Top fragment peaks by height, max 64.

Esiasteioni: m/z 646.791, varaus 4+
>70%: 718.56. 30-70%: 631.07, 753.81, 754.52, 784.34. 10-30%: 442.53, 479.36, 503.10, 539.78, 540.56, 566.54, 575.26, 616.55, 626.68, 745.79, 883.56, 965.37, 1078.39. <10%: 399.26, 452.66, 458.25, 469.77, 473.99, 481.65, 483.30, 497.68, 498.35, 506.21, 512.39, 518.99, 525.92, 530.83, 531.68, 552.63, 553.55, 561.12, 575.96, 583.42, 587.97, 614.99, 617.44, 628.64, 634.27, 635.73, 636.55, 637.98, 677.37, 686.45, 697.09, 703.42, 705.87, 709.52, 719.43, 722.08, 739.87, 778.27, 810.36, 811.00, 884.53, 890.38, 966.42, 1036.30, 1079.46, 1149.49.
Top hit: SM(+15.99)DGARDSEIAM(+15.99)GGYQPHHLSHR - 99%
Theoretical neutral mass: 2583.1343 Da | Bond coverage: 10 of 22 | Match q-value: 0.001 | Observed mass: 2583.135 Da | Order not fixed by the main ion series: S1-M2, D3-R6, D7-E9, M12-G13, Y15-Q16, P17-H19, S21-R23
Marked peaks: y3 399.26, y4 512.39, y7 883.56, y7^2+ 442.53, y9^2+ 587.97, y10^2+ 616.55, y12^2+ 718.56, y12^3+ 479.36, y13^2+ 753.81, y13^3+ 503.10, y14^2+ 810.36, y21^3+ 784.34, b6 634.27, b9 965.37, b10 1078.39, b10^2+ 539.78, b11 1149.49, b11^2+ 575.26, b13^2+ 677.37, b14^2+ 705.87, b11-18^2+ 566.54, y7 iso1 884.53, b9 iso1 966.42, b10 iso1 1079.46

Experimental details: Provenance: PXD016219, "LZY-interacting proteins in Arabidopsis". Source species: Arabidopsis thaliana. Recorded for this sample: material: whole seedlings; time: 2 weeks old; extract: anti-GFP immunoprecipitate. Proteins were proteolysed with trypsin. Tandem mass spectra were obtained on LTQ Orbitrap. The fragment scans are low resolution (about ±0.5 m/z).